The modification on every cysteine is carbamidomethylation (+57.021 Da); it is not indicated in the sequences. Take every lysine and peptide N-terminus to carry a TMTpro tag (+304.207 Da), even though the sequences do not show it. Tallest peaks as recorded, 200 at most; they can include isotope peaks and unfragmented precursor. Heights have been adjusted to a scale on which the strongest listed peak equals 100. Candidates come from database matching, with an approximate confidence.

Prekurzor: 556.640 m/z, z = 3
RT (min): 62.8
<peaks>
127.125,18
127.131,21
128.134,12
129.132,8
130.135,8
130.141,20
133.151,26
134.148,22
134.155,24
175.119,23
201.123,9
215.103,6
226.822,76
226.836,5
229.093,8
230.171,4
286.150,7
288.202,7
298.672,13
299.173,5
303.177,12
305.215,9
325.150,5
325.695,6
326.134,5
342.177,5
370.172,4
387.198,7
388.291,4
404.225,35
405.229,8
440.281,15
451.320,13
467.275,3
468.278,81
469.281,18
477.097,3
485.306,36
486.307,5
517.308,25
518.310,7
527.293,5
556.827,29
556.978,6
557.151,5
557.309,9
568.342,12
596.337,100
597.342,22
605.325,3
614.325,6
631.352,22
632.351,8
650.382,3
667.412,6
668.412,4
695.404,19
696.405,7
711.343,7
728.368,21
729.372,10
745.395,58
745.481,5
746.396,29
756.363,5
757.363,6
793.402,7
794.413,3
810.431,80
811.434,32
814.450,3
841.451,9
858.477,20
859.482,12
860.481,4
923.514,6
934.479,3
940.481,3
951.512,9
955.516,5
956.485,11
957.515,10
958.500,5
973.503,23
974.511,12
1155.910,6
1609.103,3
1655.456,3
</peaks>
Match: YQVDINNLTQR
Confidence: 0.99
Alternatives: n/a
Modified residues: only the fixed ones | Calculated monoisotopic mass: 1666.8963 Da | Intensity explained: 74% | Order taken from the database: none
Assignments: 127.125 reporter ion, 127.131 reporter ion, 128.134 reporter ion, 129.132 reporter ion, 130.135 reporter ion, 130.141 reporter ion, 133.151 reporter ion, 134.148 reporter ion, 134.155 reporter ion, 175.119 y1, 215.103 int(VD), 229.093 int(NN), 286.150 y2-NH3, 303.177 y2, 305.215 cleaved tag, 342.177 int(INN), 387.198 y3-NH3, 404.225 y3, 405.229 y3 13C, 440.281 a1, 468.278 b1, 469.281 b1 13C, 517.308 y4, 518.310 y4 13C, 568.342 a2, 596.337 b2, 597.342 b2 13C, 614.325 y5-NH3, 631.352 y5, 632.351 y5 13C, 667.412 a3, 668.412 a3 13C, 695.404 b3, 696.405 b3 13C, 728.368 y6-NH3, 729.372 y6-NH3 13C, 745.395 y6, 746.396 y6 13C, 793.402 b4-NH3, 810.431 b4, 811.434 b4 13C, 841.451 y7-NH3, 858.477 y7, 859.482 y7 13C, 860.481 y7 13C2, 923.514 b5, 956.485 y8-NH3, 973.503 y8, 974.511 y8 13C

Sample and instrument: Peptides were produced with trypsin as the protease. Instrument used: Orbitrap Fusion Lumos.